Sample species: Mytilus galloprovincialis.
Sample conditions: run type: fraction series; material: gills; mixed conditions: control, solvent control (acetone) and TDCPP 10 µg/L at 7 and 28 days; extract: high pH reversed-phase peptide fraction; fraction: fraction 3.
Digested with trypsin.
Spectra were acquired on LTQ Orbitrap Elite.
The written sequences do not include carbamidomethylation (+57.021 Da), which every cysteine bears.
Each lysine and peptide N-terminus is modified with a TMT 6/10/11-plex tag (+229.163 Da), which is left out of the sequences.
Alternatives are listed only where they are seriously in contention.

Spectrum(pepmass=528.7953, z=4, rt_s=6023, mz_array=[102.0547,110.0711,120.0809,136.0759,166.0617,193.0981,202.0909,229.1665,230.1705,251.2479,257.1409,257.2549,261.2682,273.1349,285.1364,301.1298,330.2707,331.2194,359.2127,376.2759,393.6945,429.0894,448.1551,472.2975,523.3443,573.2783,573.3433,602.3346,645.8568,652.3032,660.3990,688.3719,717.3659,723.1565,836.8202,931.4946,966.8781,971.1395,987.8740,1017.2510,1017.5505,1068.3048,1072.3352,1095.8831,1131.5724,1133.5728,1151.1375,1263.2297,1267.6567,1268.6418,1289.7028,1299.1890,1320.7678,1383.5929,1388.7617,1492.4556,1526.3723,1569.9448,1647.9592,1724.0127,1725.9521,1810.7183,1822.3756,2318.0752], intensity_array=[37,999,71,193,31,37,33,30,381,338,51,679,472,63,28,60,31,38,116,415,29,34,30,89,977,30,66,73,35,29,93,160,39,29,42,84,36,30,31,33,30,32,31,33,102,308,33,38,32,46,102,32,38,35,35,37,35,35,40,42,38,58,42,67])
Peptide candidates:
1. ELTDKEDYHFK (confidence 99%)
Matched intensity: 55%
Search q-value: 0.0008
Order not shown by the fragments: K5-D7
Matched peaks: 102.0547 immonium E; 110.0711 immonium H; 120.0809 immonium F; 136.0759 immonium Y; 230.1705 intact tag; 257.1409 int(HF-CO); 273.1349 int(YH-CO); 285.1364 int(HF); 301.1298 int(YH); 331.2194 a1; 359.2127 b1; 376.2759 y1; 472.2975 b2; 523.3443 y2; 573.3433 b3; 602.3346 int(DKE); 660.3990 y3; 688.3719 b4; 717.3659 int(DKED); 1289.7028 b7